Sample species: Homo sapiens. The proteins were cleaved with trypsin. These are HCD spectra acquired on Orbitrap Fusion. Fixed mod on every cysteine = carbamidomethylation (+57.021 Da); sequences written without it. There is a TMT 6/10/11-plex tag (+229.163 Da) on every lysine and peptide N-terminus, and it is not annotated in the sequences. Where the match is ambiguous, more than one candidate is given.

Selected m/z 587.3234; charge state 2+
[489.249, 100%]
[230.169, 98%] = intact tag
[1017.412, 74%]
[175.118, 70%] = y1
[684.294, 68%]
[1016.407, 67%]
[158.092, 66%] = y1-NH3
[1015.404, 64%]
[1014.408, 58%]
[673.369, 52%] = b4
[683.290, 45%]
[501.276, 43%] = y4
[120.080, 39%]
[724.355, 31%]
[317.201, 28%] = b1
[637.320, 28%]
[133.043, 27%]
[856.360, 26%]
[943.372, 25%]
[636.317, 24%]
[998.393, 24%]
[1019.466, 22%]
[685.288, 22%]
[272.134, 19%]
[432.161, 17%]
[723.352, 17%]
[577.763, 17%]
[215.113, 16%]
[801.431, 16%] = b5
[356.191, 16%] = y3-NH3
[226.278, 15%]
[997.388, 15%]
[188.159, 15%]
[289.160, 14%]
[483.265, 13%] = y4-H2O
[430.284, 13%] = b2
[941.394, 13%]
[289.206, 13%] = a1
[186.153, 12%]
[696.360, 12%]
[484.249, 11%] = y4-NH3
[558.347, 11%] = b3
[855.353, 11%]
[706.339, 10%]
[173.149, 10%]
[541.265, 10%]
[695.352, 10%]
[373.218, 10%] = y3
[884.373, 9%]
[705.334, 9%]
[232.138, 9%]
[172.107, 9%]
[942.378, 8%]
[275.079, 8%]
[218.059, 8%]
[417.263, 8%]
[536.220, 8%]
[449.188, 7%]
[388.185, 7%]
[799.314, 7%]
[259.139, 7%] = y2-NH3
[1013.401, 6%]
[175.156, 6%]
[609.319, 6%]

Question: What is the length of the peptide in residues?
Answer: Residue count: 8.

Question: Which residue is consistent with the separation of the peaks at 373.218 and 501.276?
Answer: Observed 128.058, residue mass 128.059, matched to glutamine (Q).

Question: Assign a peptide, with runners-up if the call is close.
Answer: SLQDQPTR
Assignment confidence: very high, 99%

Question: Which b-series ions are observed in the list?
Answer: b1, b2, b3, b4 and b5.

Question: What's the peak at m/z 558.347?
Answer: The m/z 558.347 peak is b3, meaning the first 3 residues (SLQ), charge 1+.

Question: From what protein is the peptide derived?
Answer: Misshapen-like kinase 1 (MINK1, Q8N4C8), residues 601 to 608.

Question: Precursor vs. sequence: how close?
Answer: The theoretical value, m/z 587.3249, yields a relative error of -2.5 ppm.